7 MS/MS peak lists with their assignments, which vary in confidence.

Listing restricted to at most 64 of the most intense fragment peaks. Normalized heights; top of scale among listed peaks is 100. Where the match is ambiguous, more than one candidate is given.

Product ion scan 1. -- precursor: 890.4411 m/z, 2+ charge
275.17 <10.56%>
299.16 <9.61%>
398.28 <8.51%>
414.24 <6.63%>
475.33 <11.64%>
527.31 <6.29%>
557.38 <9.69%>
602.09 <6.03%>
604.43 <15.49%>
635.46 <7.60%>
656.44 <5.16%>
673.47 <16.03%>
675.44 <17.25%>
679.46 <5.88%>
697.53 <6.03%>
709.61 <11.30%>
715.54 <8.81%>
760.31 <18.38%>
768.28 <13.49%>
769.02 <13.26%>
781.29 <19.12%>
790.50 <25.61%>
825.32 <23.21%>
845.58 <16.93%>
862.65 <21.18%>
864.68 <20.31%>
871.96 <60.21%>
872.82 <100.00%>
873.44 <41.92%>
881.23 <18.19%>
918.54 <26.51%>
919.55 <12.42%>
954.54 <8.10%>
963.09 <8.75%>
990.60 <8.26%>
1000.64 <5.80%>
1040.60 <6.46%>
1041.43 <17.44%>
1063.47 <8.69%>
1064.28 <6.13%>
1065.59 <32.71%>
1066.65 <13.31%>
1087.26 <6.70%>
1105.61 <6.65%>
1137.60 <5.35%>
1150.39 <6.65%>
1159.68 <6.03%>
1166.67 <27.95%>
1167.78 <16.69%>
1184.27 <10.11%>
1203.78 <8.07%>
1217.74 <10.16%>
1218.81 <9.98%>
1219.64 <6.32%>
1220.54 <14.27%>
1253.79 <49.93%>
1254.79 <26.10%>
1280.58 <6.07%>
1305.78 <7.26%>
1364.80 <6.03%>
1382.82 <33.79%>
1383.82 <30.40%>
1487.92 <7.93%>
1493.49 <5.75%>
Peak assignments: -
Peptide call: no peptide assigned

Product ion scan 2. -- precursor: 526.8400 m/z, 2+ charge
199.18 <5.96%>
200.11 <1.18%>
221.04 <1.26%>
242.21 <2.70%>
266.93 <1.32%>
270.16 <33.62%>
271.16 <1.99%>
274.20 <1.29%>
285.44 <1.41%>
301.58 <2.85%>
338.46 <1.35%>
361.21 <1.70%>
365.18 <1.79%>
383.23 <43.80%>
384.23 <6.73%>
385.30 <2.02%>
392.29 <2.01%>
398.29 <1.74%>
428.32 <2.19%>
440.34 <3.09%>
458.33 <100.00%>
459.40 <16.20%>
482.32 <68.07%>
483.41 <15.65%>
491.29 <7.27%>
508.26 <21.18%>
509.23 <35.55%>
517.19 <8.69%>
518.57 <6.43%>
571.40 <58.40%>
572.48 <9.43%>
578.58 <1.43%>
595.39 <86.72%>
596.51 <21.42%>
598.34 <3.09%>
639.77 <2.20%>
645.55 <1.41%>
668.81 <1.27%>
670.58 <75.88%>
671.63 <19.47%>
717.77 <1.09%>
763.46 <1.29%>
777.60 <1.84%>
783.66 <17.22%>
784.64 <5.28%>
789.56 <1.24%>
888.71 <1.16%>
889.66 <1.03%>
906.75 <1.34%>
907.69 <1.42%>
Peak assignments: 199.18 = b2, 270.16 = b3, 383.23 = b4, 384.23 = b4 M+1, 392.29 = y7++, 440.34 = y4-H2O, 458.33 = y4, 459.40 = y4 M+1, 482.32 = b5, 483.41 = b5 M+1, 571.40 = y5, 572.48 = y5 M+1, 595.39 = b6, 596.51 = b6 M+1, 670.58 = y6, 671.63 = y6 M+1, 783.66 = y7, 784.64 = y7 M+1
Peptide call: (fo)-AVALVLPTLK
Confidence: very likely
Other candidates: nothing close

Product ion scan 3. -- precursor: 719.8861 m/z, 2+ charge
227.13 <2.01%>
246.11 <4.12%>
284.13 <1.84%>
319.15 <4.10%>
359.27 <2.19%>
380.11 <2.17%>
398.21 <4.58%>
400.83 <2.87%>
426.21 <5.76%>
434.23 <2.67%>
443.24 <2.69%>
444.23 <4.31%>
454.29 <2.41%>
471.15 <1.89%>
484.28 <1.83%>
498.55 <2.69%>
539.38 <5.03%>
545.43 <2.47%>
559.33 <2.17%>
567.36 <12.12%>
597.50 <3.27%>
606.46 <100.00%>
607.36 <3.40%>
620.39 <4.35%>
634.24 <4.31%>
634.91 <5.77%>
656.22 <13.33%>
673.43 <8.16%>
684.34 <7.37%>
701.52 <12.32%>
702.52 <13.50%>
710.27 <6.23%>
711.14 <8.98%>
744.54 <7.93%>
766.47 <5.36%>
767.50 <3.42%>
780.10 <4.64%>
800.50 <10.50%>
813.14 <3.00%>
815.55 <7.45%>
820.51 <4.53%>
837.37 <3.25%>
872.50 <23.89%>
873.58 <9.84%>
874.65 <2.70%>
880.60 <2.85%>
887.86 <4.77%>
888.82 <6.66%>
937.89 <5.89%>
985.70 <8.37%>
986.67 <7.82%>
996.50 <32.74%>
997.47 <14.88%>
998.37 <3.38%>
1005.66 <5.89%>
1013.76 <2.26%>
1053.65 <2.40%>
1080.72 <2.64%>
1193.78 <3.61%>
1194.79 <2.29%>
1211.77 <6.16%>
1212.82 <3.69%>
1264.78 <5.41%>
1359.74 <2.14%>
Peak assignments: 359.27 = y3, 454.29 = b5, 539.38 = a6, 545.43 = y4, 567.36 = b6, 606.46 = y11++ or b7-H2O, 656.22 = y12++, 673.43 = y5, 711.14 = precursor-H2O++, 744.54 = y6, 766.47 = b9, 767.50 = b9 M+1, 815.55 = y7, 872.50 = y8, 873.58 = y8 M+1, 985.70 = y9, 1080.72 = b11, 1211.77 = y11, 1212.82 = y11 M+1, 1264.78 = b13
Peptide call: AGVPELGAAQE(cam)LAR
Confidence: very likely
Other candidates: nothing close

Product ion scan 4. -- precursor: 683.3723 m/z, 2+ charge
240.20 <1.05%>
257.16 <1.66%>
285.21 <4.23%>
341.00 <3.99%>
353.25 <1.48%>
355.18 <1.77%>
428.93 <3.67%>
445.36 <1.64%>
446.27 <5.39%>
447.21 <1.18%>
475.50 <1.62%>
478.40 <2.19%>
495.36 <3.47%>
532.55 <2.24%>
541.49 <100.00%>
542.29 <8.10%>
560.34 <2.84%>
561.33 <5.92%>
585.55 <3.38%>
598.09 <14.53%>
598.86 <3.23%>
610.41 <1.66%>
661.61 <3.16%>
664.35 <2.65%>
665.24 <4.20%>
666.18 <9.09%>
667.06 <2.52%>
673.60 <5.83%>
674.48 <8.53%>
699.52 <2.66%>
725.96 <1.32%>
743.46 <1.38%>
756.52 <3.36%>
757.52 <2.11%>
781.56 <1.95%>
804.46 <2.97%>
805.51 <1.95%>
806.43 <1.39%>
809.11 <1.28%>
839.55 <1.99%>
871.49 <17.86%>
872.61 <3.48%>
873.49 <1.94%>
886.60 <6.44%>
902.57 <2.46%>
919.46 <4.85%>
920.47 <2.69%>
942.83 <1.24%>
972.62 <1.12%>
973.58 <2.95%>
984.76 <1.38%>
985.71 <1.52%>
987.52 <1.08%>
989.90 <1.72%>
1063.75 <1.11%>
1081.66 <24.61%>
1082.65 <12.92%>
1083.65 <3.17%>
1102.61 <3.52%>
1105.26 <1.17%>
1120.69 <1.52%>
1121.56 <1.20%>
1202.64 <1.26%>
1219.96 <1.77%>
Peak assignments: 285.21 = b3, 478.40 = b5-NH3, 495.36 = b5, 541.49 = y10++, 585.55 = y5, 598.09 = y11++, 610.41 = b6, 674.48 = precursor-H2O++, 699.52 = y6, 756.52 = y7, 757.52 = y7 M+1, 871.49 = y8, 872.61 = y8 M+1, 1081.66 = y10, 1082.65 = y10 M+1, 1102.61 = b11-H2O
Peptide call: GNLPLN(deam)GNPEIVK
Confidence: very likely
Other candidates: nothing close

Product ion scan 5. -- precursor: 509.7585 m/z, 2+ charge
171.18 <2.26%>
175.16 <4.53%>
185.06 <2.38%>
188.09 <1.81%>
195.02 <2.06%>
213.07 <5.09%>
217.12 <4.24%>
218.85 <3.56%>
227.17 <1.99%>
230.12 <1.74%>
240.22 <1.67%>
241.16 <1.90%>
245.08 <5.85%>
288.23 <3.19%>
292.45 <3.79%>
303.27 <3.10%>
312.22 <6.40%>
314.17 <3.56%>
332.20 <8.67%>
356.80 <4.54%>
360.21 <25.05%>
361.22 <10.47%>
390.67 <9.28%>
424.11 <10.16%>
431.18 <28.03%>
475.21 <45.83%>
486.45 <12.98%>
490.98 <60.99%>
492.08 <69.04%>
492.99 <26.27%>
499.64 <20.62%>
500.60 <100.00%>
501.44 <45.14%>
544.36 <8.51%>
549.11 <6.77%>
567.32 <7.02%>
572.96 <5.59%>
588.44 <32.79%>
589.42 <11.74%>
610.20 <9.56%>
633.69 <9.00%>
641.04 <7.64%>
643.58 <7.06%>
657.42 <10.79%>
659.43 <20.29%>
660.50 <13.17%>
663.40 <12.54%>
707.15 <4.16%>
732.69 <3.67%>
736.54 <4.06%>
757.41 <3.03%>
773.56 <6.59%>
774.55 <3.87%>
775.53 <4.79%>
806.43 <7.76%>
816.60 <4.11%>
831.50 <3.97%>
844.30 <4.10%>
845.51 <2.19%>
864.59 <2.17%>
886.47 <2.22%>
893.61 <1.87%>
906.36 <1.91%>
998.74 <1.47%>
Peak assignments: 175.16 = y1, 185.06 = a2, 195.02 = b2-H2O, 213.07 = b2, 312.22 = y2, 332.20 = a3, 360.21 = b3, 431.18 = b4, 475.21 = y3, 500.60 = precursor-H2O++, 544.36 = b5, 588.44 = y4, 589.42 = y4 M+1, 659.43 = y5, 806.43 = y6, 844.30 = b7, 886.47 = y7-NH3
Peptide call: (fo)-SPFAIYHR
Confidence: likely
Other candidates: S(fo)PFAIYHR (long shot)
The doubt is over which residue is modified.

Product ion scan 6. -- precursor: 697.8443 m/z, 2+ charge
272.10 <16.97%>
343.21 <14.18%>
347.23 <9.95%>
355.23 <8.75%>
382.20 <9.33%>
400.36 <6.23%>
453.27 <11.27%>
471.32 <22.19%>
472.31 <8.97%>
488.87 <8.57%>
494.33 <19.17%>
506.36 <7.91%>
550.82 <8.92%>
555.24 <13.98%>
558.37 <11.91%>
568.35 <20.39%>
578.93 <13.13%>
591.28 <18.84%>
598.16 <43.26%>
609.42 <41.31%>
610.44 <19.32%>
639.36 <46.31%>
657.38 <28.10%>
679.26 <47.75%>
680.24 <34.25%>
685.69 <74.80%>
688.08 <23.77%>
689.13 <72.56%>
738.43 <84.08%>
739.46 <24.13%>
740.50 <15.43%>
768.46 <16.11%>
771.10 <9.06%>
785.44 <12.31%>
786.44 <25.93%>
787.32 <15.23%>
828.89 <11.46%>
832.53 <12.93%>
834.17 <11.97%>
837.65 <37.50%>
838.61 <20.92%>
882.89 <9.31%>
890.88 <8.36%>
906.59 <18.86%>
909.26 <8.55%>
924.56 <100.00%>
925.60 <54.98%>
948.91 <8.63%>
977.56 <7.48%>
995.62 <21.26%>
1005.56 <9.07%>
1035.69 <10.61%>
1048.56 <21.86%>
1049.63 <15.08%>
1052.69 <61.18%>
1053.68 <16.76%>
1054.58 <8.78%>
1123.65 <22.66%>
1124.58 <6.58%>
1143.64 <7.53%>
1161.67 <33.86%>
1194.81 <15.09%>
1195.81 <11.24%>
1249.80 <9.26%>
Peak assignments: 272.10 = b3, 343.21 = b4, 347.23 = y3, 382.20 = b5-H2O, 400.36 = b5, 453.27 = b6-H2O, 471.32 = b6, 472.31 = b6 M+1, 494.33 = y4, 558.37 = b7, 598.16 = y12++, 609.42 = y5, 610.44 = y5 M+1, 639.36 = b8-H2O, 657.38 = b8, 689.13 = precursor-H2O++, 738.43 = y6, 739.46 = y6 M+1, 768.46 = b9-H2O, 786.44 = b9, 787.32 = b9 M+1, 837.65 = y7, 838.61 = y7 M+1, 906.59 = y8-H2O, 924.56 = y8, 925.60 = y8 M+1, 977.56 = y9-H2O, 995.62 = y9, 1048.56 = b11, 1049.63 = b11 M+1, 1052.69 = y10, 1053.68 = y10 M+1, 1123.65 = y11, 1124.58 = y11 M+1, 1143.64 = b12-H2O, 1161.67 = b12, 1194.81 = y12, 1195.81 = y12 M+1
Peptide call: AEAAGASVEN(deam)FLSK
Confidence: near certain
Other candidates: nothing close

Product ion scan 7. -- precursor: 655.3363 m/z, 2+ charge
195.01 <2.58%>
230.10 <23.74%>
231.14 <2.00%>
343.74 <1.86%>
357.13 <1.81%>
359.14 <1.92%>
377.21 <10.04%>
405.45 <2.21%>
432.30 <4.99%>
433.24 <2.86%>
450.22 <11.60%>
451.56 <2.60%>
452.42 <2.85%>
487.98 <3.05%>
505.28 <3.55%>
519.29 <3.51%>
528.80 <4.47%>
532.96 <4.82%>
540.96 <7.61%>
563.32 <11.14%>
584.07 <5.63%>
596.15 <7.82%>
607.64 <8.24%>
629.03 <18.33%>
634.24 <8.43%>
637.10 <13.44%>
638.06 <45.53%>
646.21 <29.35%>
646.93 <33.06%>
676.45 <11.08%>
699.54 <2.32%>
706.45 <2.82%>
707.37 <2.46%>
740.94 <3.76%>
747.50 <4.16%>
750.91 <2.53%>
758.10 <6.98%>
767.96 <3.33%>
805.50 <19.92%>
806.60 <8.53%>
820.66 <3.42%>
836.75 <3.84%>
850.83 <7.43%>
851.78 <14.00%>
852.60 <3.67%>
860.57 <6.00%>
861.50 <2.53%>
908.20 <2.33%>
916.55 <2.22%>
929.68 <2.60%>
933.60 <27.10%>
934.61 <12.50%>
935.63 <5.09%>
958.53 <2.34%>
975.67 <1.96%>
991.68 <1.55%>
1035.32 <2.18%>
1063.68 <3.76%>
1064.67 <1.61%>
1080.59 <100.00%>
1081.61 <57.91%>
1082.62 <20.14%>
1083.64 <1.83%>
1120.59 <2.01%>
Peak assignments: 230.10 = b2, 377.21 = b3, 432.30 = y4-H2O, 450.22 = y4, 505.28 = b4, 540.96 = y9++, 563.32 = y5, 634.24 = b5, 646.21 = precursor-H2O++, 676.45 = y6, 747.50 = b6, 805.50 = y7, 806.60 = y7 M+1, 860.57 = b7, 861.50 = b7 M+1, 916.55 = y8-NH3, 933.60 = y8, 934.61 = y8 M+1, 958.53 = b8-NH3, 1080.59 = y9, 1081.61 = y9 M+1
Peptide call: TQFQEIIS(fo)STK
Confidence: toss-up
Other candidates: TQFQEIISS(fo)TK (long shot); TQFQEIISST(fo)K (long shot)
The doubt is over which residue is modified.

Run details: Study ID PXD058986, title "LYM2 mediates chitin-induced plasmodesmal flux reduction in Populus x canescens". Sample origin: Populus tremula x Populus alba. The proteins underwent trypsin digestion. The experiment used LTQ Orbitrap Velos as its mass spectrometer. Fragments were measured at unit resolution, so match them within 0.5 m/z.